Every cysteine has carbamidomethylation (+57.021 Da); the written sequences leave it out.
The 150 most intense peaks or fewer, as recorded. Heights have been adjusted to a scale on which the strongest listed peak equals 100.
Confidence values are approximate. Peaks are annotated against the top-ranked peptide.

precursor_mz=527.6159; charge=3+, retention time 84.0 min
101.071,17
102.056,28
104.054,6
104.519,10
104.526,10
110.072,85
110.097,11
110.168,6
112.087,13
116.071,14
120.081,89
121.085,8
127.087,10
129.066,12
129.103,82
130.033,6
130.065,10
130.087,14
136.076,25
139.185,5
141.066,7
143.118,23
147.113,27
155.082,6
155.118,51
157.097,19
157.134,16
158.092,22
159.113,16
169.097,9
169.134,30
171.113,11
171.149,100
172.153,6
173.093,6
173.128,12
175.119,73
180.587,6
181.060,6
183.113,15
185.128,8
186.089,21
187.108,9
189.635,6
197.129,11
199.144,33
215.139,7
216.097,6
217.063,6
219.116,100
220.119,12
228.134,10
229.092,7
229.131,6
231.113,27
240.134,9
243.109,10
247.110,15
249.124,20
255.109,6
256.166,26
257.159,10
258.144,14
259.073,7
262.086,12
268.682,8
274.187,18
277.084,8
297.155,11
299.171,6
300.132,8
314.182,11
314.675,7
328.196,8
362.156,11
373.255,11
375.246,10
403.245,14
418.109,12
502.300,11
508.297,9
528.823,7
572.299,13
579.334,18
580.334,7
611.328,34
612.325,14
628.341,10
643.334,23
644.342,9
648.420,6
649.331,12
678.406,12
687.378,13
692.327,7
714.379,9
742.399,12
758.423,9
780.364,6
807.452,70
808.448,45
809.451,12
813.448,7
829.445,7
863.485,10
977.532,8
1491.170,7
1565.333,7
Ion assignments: 104.054 is imm M; 110.072 is imm H; 112.087 is imm R-NH3; 158.092 is y1-NH3; 171.149 is a2; 172.153 is a2 iso1; 175.119 is y1; 186.089 is internal-GGA; 199.144 is b2; 229.092 is internal-GGN; 243.109 is internal-GNA; 256.166 is b3; 300.132 is internal-AGGN; 508.297 is y4-CH4SO; 572.299 is y4; 579.334 is y5-CH4SO; 580.334 is y5-CH4SO iso1; 643.334 is y5; 644.342 is y5 iso1; 678.406 is y6-CH4SO; 742.399 is y6; 813.448 is y7; 863.485 is y8-CH4SO; 977.532 is y10-CH4SO
Call: VVGVGGAGGNAVAHM[Oxidation]IR
Certainty: 0.90
Other candidates: none in contention
Formula: C66H113N23O20S
Protein match: Cell division protein FtsZ (ftsZ, A0ABR4RDJ6)
Residues: 18-34
Taxon: Bordetella bronchiseptica
Order taken from the database: V4-N10, H14-I16

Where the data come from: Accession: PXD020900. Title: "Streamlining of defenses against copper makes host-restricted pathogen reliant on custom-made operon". Material from Bordetella bronchiseptica was analysed. enzyme=trypsin. Spectrometer: Q Exactive.